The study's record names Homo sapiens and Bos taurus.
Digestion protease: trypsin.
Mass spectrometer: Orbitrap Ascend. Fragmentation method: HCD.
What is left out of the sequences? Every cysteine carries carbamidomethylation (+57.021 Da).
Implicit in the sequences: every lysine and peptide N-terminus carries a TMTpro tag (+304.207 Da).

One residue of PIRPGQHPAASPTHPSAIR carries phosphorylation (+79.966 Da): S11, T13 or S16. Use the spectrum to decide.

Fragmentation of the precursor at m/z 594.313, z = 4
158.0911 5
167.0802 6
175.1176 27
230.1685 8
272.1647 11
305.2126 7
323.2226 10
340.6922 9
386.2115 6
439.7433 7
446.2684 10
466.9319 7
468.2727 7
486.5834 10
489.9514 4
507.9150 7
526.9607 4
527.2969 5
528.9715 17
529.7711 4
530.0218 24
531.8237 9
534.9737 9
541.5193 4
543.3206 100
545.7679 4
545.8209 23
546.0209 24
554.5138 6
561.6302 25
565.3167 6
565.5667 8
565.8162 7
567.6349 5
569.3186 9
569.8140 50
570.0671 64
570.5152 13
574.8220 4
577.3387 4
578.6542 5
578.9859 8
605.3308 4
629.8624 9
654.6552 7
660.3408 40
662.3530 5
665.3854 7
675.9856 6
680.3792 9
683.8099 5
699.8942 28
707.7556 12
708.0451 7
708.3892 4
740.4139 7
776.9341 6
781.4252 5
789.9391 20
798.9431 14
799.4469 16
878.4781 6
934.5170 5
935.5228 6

The site is S11: PIRPGQHPAAS(+79.97)PTHPSAIR. A modification at S11 accounts for y8 2+ at 439.7433, y7 at 781.4252 and y8 at 878.4781, whereas one at T13 does not. y5 2+ at 272.1647, y4 at 446.2684 and y5 at 543.3206: consistent with S11, not with S16.

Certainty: almost certain, 99%
Interpreted peaks: 543.3206 is y5 | 570.0671 is p-H3PO4 4+ 13C | 569.8140 is p-H3PO4 4+ | 699.8942 is b11-H3PO4 2+ | 175.1176 is y1 | 545.8209 is b7 2+ | 799.4469 is b13-H3PO4 2+ 13C | 798.9431 is b13-H3PO4 2+ | 272.1647 is y5 2+ | 446.2684 is y4 | 680.3792 is y6 | 340.6922 is y6 2+ | 629.8624 is b9 2+ | 305.2126 is intact tag | 439.7433 is y8 2+ | 665.3854 is b10 2+ | 878.4781 is y8 | 158.0911 is y1-NH3 | 781.4252 is y7